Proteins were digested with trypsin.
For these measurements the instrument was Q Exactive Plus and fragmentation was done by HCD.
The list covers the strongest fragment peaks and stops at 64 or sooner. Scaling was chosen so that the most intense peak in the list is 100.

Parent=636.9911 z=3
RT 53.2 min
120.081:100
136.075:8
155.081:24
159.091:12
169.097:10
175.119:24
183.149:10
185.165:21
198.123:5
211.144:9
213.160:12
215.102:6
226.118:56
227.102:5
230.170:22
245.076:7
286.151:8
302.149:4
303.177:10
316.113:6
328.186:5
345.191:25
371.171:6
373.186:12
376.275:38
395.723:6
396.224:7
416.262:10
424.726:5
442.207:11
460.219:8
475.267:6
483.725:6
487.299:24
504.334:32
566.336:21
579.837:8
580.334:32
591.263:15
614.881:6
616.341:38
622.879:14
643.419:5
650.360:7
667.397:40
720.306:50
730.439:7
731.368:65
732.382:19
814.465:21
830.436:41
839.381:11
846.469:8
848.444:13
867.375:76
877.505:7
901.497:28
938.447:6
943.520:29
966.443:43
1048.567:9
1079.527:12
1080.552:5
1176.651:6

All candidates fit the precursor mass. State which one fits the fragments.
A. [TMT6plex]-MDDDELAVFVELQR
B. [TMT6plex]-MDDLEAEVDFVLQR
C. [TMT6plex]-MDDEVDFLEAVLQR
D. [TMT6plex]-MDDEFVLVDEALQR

D; [TMT6plex]-MDDEFVLVDEALQR. Per candidate, the matched b and y ions number 5 for A, 4 for B, 5 for C and 13 for D.

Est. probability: 0.99
Peak labels: y1 at 175.12, y2 at 303.18, y3 at 416.26, y4 at 487.30, y5 at 616.34, y6 at 731.37, y7 at 830.44, y8 at 943.52, b3 at 591.26, b4 at 720.31, b5 at 867.38, b6 at 966.44, b7 at 1079.53, y2-NH3 at 286.15, a5 at 839.38, a6 at 938.45, int VL-CO at 185.17, int VL at 213.16, int VD at 215.10, int DE at 245.08, int DEA at 316.11, int LVD at 328.19, immonium F at 120.08, tag ion at 230.17